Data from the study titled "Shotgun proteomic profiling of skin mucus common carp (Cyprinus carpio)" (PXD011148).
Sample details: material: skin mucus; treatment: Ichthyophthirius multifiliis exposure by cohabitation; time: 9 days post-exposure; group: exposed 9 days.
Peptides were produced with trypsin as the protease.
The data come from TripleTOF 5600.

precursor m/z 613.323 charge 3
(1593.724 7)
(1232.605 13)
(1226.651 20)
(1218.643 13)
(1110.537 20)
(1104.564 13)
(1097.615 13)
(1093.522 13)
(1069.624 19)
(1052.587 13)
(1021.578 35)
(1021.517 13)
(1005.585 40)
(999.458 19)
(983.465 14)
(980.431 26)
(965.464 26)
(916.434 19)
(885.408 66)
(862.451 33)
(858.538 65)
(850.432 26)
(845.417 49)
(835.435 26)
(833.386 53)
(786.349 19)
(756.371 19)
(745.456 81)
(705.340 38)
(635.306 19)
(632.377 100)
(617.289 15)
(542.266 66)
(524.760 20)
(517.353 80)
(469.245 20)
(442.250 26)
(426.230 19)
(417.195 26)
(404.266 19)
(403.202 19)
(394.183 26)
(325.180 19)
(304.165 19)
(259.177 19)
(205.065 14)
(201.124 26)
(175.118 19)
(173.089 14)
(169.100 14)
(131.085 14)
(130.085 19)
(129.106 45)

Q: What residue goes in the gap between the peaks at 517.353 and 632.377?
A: Delta = 115.024; match: aspartate (D) (residue mass 115.027).

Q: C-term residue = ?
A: It is arginine (R).

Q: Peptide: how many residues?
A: 14 residues in total.

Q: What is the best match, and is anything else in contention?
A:
#1 QRQEYQM(ox)LLDIKTR	confident

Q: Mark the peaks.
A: 632.38 -> y5; 745.46 -> y6; 517.35 -> y4; 542.27 -> b4; 858.54 -> y7; 833.39 -> b6; 1005.59 -> y8; 705.34 -> b5; 417.20 -> b6++; 980.43 -> b7; 175.12 -> y1; 259.18 -> y4++; 404.27 -> y3; 916.43 -> b7-CH4SO; 1093.52 -> b8

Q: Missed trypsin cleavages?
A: Missed sites: 2, after R2 and K12.

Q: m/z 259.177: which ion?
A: m/z 259.177 is identified as y4++, representing the last 4 residues (IKTR), charge 2+.

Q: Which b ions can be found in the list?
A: b4, b5, b6, b7 and b8.